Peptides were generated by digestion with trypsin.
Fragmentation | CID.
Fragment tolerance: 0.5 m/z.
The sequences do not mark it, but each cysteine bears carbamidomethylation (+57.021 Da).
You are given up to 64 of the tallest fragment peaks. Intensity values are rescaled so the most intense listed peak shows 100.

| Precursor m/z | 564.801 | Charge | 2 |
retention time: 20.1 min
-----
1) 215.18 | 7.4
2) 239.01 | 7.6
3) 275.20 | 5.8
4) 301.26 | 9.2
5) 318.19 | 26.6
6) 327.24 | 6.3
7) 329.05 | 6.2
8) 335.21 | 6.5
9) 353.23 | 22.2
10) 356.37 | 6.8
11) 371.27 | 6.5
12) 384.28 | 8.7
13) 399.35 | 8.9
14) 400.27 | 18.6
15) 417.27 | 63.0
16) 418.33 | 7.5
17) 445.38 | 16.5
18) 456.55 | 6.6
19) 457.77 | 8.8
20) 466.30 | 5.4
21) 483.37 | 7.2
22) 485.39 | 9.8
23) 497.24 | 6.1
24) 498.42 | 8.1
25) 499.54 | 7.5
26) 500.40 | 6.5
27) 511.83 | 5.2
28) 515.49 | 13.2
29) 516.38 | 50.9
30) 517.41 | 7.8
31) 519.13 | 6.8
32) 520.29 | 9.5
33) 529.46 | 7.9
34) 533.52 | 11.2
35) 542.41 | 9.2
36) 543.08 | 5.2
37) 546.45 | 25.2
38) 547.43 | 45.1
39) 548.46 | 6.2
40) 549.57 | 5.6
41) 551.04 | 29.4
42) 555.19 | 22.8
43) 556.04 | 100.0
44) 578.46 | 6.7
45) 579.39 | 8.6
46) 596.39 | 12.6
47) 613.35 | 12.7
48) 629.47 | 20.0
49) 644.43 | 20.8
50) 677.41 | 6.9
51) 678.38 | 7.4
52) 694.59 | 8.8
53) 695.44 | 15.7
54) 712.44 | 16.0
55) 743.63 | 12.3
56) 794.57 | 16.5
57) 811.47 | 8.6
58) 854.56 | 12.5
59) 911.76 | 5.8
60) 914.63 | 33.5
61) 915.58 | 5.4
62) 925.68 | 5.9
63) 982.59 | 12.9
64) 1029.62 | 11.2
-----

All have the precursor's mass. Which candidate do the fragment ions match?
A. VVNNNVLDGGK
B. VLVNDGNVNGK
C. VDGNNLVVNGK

Candidate C: VDGNNLVVNGK.

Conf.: near certain, 99%
Peak identities:
m/z 318.19: y3 +NGK
m/z 417.27: y4 +V
m/z 516.38: y5 +V
m/z 629.47: y6 +L
m/z 743.63: y7 +N
m/z 914.63: y9 +GN
m/z 457.77: y9++
m/z 1029.62: y10 +D
m/z 515.49: y10++
m/z 215.18: b2 +VD
m/z 613.35: b6
m/z 712.44: b7 +V
m/z 811.47: b8 +V
m/z 925.68: b9 +N
m/z 982.59: b10 +G
m/z 301.26: y3-NH3
m/z 399.35: y4-H2O
m/z 400.27: y4-NH3
m/z 483.37: b5-NH3
m/z 596.39: b6-NH3
m/z 695.44: b7-NH3
m/z 794.57: b8-NH3
m/z 556.04: parent-H2O++
m/z 418.33: y4 M+1
m/z 517.41: y5 M+1
m/z 915.58: y9 M+1